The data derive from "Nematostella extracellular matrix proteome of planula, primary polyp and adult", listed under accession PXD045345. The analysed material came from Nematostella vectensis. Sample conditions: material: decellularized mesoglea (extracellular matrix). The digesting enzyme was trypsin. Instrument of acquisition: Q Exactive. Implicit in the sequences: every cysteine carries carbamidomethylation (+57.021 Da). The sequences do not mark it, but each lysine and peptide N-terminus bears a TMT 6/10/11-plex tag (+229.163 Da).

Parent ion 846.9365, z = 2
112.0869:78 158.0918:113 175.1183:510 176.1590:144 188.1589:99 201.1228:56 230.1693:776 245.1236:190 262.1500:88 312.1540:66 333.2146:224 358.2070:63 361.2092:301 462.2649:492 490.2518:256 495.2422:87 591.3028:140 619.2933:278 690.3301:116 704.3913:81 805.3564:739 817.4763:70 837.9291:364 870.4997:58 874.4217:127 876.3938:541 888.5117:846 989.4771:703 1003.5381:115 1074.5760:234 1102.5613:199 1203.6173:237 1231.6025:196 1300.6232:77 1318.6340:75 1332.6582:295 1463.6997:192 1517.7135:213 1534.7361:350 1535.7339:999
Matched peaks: {"y1 +R": 175.1183, "y2 +S": 262.1500, "y4 +SL": 462.2649, "y5 +E": 591.3028, "y6 +I": 704.3913, "y7 +L": 817.4763, "y8 +A": 888.5117, "y9 +D": 1003.5381, "y10 +A": 1074.5760, "y11 +E": 1203.6173, "y12 +E": 1332.6582, "b1 +M": 361.2092, "b2 +E": 490.2518, "b3 +E": 619.2933, "b4 +A": 690.3301, "b5 +D": 805.3564, "b6 +A": 876.3938, "b7 +L": 989.4771, "b8 +I": 1102.5613, "b9 +E": 1231.6025, "b10 +S": 1318.6340, "y1-NH3": 158.0918, "y2-NH3": 245.1236, "y3-NH3": 358.2070, "y8-H2O": 870.4997, "b10-H2O": 1300.6232, "a1": 333.2146, "precursor-H2O++": 837.9291, "int. SL": 201.1228, "imm. R-NH3": 112.0869, "whole tag": 230.1693}
Peptide: MEEADALIESLSR
Certainty: firm, 99%
Modifications: only the fixed ones
Calculated mass: 1691.8603 Da
Organism: Nematostella vectensis
Order not fixed by the main ion series: none